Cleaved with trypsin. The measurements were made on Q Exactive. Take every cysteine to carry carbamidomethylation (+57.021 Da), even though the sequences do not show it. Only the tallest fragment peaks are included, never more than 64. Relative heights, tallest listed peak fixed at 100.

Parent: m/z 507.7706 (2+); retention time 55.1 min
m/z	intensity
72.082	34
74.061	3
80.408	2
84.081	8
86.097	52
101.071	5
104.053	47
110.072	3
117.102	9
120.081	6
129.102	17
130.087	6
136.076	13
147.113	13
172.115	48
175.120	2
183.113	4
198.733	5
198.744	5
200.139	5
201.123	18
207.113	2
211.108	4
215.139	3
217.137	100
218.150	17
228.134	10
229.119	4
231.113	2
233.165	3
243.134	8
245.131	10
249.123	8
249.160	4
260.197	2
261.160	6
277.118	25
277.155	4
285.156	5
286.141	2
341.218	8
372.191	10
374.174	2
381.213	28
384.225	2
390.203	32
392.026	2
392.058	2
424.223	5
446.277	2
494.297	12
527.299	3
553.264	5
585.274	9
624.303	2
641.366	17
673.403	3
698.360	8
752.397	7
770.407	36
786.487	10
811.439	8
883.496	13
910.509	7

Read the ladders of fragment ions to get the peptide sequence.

The precursor ion (m/z 507.7706, charge 2+) has a neutral mass of 1013.527 Da.

y series, C-terminal residue first, counted from water plus a proton (19.018):
y1 147.113: +128.095 = K
y2 218.150: +71.037 = A
y3 381.213: +163.063 = Y
y4 494.297: +113.084 = L/I
y5 641.366: +147.069 = F
y6 770.407: +129.041 = E
y7 883.496: +113.089 = L/I
Last y -> MH+ (whole peptide): 131.04 = M

b ladder, read from the N-terminal end, beginning with a proton (1.007):
b2 245.131: +244.124 = maybe F + P, or L/I + M; order not shown
b3 374.174: +129.043 = E

Result: MIEFLYAK, 1013.526 Da (calculated). The ladders do not distinguish L from I.

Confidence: very strong, 99%
Interpreted peaks: 217.137 (a(2)); 86.097 (imm(L/I)); 104.053 (imm(M)); 770.407 (y(6)); 390.203 (int. IEF); 381.213 (y(3)); 277.118 (int. EF); 201.123 (y(2)-NH3); 641.366 (y(5)); 218.150 (y(2)); 129.102 (y(1)-H2O); 136.076 (imm(Y)); 147.113 (y(1)); 883.496 (y(7)); 494.297 (y(4)); 245.131 (b(2)); 372.191 (int. IEF-H2O); 84.081 (imm(K-NH3)); 243.134 (int. IE); 249.123 (int. EF-CO); 752.397 (y(6)-H2O); 120.081 (imm(F)); 130.087 (y(1)-NH3); 261.160 (int. FL); 200.139 (y(2)-H2O); 553.264 (int. EFLY); 424.223 (int. FLY); 277.155 (int. LY); 249.160 (int. LY-CO); 233.165 (int. FL-CO); 215.139 (int. IE-CO); 374.174 (b(3))
Likely co-fragmented peptide: DLGVQVVILGHSER/3 at m/z 507.95, with 175.120 (y(1)); 229.119 (b(2)); 286.141 (b(3)); 585.274 (y(5)); 698.360 (y(6)); 811.439 (y(7)); 910.509 (y(8))